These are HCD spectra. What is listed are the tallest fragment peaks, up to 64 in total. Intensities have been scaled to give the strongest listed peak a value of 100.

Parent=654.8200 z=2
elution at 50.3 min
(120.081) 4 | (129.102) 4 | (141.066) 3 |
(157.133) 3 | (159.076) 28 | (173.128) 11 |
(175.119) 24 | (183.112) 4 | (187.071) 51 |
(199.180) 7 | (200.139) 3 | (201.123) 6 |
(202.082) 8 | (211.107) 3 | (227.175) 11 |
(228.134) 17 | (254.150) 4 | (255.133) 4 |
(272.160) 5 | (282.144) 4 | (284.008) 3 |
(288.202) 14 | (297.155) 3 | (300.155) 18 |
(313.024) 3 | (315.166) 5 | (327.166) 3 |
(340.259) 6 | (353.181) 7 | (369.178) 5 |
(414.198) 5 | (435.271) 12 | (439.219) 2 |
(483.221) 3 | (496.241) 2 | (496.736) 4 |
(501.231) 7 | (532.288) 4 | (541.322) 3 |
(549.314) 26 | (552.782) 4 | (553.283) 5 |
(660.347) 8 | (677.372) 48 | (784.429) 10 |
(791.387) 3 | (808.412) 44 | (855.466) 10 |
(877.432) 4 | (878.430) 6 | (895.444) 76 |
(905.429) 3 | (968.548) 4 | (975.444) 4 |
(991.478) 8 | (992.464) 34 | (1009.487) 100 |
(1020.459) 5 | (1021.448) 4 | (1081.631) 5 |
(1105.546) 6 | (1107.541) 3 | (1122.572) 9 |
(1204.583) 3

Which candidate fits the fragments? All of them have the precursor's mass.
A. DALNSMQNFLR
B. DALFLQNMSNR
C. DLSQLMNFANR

A

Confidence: 99%
Annotated peaks: 120.081: Imm-F | 159.076: a(2) | 175.119: y(1) | 187.071: b(2) | 200.139: int(LN-CO) | 202.082: int(NS) | 228.134: int(LN) | 272.160: a(3) | 282.144: b(3)-H2O | 288.202: y(2) | 297.155: int(LNS-H2O) | 300.155: b(3) | 315.166: int(LNS) | 414.198: b(4) | 435.271: y(3) | 439.219: y(7)-H2O++ | 483.221: b(5)-H2O | 496.241: y(8)-H2O++ | 496.736: y(8)-NH3++ | 501.231: b(5) | 532.288: y(4)-NH3 | 549.314: y(4) | 552.782: y(9)-H2O++ | 660.347: y(5)-NH3 | 677.372: y(5) | 791.387: y(6)-NH3 | 808.412: y(6) | 877.432: y(7)-H2O | 895.444: y(7) | 991.478: y(8)-H2O | 992.464: y(8)-NH3 | 1009.487: y(8) | 1021.448: b(9) | 1105.546: y(9)-NH3 | 1122.572: y(9)